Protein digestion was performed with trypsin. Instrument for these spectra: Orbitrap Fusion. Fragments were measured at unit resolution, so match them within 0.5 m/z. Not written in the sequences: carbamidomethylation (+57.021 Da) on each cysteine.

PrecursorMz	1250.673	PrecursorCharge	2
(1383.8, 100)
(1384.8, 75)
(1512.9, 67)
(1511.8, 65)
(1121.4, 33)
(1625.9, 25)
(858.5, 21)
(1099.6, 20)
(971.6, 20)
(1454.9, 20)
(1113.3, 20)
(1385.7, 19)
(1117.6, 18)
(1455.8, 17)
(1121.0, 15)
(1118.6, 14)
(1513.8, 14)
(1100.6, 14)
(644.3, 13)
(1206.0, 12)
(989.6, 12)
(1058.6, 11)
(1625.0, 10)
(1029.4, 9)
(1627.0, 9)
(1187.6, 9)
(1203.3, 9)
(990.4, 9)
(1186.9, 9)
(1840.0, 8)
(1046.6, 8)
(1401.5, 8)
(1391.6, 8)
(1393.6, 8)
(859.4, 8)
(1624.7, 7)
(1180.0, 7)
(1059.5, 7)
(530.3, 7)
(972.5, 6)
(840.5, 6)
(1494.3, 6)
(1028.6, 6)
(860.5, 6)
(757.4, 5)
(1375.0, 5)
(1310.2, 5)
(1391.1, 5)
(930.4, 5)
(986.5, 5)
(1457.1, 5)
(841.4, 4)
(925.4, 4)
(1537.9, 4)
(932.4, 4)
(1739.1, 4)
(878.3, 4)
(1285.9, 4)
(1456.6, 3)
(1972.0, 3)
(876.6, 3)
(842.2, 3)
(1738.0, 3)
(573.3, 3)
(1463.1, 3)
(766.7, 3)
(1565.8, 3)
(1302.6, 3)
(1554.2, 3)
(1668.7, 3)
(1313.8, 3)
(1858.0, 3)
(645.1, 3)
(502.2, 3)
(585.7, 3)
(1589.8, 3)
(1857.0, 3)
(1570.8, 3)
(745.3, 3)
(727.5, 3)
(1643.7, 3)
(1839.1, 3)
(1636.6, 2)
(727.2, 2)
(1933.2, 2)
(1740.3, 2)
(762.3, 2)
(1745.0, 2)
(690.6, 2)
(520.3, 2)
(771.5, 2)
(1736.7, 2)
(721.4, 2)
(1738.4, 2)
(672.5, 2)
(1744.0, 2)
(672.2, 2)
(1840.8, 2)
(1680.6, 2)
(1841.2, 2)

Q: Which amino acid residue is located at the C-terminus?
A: Arginine (R).

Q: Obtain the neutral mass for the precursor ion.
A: 2499.331 Da, obtained as 2 × (m/z − 1.00728).

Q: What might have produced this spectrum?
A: SFAVADATLLGAPVESLTLNQQVR (prob. 0.99)

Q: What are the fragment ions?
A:
- 530.3: y4
- 757.4: y6
- 1058.6: y9
- 1187.6: y10
- 1383.8: y12
- 1454.9: y13
- 1511.8: y14
- 1738.0: y16
- 989.6: b10
- 1046.6: b11
- 1117.6: b12
- 1313.8: b14
- 1744.0: b18
- 1857.0: b19
- 840.5: y7-18
- 573.3: b6-18
- 745.3: b8-18
- 1028.6: b11-18
- 1099.6: b12-18
- 1625.9: b17-17
- 644.3: b7-18 or y5
- 858.5: y7 or b9-18
- 971.6: y8 or b10-18
- 1625.0: y15 or b17-18
- 990.4: b10 isotope
- 1059.5: y9 isotope
- 1100.6: b12-18 isotope
- 1118.6: b12 isotope
- 1384.8: y12 isotope
- 1455.8: y13 isotope
- 1627.0: b17-17 isotope
- 1745.0: b18 isotope
- 1858.0: b19 isotope

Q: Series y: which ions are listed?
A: y4, y6, y9, y10, y12, y13, y14 and y16.

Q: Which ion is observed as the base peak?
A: m/z 1383.8 is identified as y12, representing the last 12 residues (PVESLTLNQQVR), charge 1+.

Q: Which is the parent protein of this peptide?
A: Inactive GDSL esterase/lipase-like protein 23 (GLL23, Q8W4H8), residues 111 to 134; the same sequence is also encoded elsewhere (other genes: 2).